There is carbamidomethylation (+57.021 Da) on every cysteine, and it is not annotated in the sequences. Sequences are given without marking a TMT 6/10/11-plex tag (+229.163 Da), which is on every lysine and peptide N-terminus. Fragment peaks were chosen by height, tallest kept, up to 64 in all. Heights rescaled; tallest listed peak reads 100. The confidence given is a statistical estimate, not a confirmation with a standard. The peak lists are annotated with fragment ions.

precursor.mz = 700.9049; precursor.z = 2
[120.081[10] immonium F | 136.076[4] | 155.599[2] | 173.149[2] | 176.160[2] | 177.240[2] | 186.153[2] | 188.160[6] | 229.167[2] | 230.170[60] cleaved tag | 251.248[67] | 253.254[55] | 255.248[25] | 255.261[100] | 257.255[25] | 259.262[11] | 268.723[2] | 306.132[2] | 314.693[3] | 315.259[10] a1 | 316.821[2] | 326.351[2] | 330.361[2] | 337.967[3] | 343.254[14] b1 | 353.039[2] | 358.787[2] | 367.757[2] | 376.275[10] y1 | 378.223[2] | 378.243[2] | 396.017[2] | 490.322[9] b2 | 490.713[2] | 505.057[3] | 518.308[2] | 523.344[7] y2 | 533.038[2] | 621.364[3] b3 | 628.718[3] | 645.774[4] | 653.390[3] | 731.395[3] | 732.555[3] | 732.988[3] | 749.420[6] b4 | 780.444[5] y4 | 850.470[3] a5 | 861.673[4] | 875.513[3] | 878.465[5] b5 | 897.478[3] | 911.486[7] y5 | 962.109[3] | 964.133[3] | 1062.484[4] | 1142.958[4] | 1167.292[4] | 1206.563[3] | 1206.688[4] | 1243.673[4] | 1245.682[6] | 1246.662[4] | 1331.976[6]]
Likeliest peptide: LFMQEFK
ID confidence: strong
Chemical formula: C61[13C]8H107N11[15N]2O15S | Calculated mass: 1399.7939 Da | Mass error: +0.9 ppm | Share of listed intensity explained: 26% | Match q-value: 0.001 | Protein: Arp2/3 complex 34 kDa subunit (MGAL_10B049048, A0A8B6CTE1) | Location: 180-186 | Organism: Mytilus galloprovincialis | Measured neutral mass: 1399.795 Da | Stretches of unproven order: none

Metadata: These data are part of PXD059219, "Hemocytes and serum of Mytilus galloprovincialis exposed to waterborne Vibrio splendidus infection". Source organism: Mytilus galloprovincialis. Experimental condition: run type: fraction series; material: hemocytes; tmt mix: 5 control and 5 Vibrio splendidus infected pools; fraction: high pH fraction 8. Protein cleavage by trypsin. The spectra were recorded on LTQ Orbitrap Elite.